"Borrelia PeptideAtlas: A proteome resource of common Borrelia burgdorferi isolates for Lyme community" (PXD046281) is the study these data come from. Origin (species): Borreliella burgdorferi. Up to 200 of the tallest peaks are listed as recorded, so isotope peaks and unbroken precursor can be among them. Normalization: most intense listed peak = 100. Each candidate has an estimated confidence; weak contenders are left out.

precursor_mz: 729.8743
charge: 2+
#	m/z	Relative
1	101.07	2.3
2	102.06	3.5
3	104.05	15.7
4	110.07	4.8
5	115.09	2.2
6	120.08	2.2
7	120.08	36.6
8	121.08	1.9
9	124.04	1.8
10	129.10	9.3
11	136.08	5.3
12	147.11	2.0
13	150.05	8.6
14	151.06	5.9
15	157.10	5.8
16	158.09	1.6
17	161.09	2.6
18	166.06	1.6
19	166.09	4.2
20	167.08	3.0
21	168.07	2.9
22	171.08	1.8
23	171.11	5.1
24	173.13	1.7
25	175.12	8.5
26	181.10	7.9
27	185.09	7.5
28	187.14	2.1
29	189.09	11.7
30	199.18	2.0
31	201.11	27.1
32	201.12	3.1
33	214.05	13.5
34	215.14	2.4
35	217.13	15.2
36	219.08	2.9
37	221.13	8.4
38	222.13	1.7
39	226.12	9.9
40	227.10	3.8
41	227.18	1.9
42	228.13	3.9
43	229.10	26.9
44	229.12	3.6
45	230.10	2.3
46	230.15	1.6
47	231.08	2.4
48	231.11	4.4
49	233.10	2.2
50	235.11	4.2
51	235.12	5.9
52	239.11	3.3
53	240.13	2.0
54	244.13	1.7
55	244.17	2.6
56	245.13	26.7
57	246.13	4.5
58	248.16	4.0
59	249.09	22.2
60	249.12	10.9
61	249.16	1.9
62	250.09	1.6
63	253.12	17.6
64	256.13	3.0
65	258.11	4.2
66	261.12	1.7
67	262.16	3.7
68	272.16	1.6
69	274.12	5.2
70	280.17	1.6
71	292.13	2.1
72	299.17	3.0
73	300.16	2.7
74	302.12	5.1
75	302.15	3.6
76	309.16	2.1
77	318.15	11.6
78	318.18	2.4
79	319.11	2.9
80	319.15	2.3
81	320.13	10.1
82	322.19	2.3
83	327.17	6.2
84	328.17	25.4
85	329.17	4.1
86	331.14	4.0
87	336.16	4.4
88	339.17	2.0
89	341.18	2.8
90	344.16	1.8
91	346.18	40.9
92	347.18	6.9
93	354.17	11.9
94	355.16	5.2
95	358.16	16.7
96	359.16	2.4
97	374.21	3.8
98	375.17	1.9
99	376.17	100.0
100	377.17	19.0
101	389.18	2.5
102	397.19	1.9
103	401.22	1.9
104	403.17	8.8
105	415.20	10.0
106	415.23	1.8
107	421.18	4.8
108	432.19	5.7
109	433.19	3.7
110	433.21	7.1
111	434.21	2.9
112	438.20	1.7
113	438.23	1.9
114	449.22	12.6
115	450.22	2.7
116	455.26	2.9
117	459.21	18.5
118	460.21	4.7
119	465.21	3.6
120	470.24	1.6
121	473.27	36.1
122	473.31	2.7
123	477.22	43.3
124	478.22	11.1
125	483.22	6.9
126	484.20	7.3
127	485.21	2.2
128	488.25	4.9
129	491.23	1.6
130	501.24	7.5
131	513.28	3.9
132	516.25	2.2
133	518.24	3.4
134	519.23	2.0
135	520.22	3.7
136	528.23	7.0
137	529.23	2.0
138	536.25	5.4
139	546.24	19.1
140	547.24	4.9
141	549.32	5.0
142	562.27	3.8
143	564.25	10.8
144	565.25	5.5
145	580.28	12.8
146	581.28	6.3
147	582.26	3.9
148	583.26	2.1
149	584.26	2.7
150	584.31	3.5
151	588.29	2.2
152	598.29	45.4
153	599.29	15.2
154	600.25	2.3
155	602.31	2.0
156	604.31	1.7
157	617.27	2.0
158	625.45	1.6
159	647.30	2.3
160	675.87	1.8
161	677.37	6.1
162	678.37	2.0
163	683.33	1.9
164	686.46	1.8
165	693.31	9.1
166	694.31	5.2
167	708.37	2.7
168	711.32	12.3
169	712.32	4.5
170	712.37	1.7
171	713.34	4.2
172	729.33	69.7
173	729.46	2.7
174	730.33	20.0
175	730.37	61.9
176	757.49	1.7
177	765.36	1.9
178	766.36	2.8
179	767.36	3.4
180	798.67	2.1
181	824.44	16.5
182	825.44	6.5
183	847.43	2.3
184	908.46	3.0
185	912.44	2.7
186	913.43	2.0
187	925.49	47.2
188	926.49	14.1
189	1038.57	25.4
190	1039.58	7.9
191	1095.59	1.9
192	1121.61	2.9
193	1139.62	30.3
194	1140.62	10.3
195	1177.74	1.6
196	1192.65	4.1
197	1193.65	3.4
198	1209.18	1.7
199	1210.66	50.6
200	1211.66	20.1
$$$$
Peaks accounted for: y1 175.12, y2 322.19, y4 549.32, y5 677.37, y6 824.44, y7 925.49, y8 1038.57, y9 1139.62, y10 1210.66, b2 249.09, b3 320.13, b4 421.18, y1-NH3 158.09, y7-NH3 908.46, y9-H2O 1121.61, y10-H2O 1192.65, b2-CH4SO 185.09, b2-H2O 231.08, b3-CH4SO 256.13, b3-H2O 302.12, b4-H2O 403.17, b5-H2O 516.25, a3 292.13, int. M[Oxidation]ATI 433.21, int. TFQN 491.23, imm(Q) 101.07, imm(M) 104.05, imm(F) 120.08, imm(F) iso1 121.08, b2 iso1 250.09, int. M[Oxidation]ATI iso1 434.21, y5 iso1 678.37, y6 iso1 825.44, y7 iso1 926.49, y8 iso1 1039.58, y9 iso1 1140.62, y10-H2O iso1 1193.65, y10 iso1 1211.66
Suggested sequence: TM[Oxidation]ATITFQNLFR [99%]
Precursor error: +0.2 ppm
Explained intensity: 25%
Cleavages seen: 9 of 11